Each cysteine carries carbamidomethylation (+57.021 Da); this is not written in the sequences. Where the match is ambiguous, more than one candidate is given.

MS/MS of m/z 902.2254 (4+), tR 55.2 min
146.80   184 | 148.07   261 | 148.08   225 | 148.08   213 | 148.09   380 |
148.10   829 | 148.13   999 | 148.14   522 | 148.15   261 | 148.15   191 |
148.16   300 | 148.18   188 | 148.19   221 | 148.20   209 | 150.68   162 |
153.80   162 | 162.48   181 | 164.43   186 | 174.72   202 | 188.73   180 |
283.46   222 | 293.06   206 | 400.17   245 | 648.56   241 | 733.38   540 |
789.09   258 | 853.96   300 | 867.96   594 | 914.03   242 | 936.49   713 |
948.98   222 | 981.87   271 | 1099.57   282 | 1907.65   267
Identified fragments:
- 867.96: b15++
- 936.49: b16++
Candidate: YTLRSHFDGVRALAFHPVEPVLVTASEDHTLK, 0.60

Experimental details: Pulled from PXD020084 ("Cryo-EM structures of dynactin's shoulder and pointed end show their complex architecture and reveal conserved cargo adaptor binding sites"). The biological material was derived from Homo sapiens. Sample conditions: run type: fraction series; material: purified dynactin complex from brain; treatment: BS3 crosslinking; dose: 1.5 mM BS3; time: 2 hours crosslinking at 4 °C; extract: strong cation exchange crosslink enrichment; fraction: SCX fractions 24-27. Enzyme: trypsin. The spectra were recorded on Orbitrap Fusion Lumos.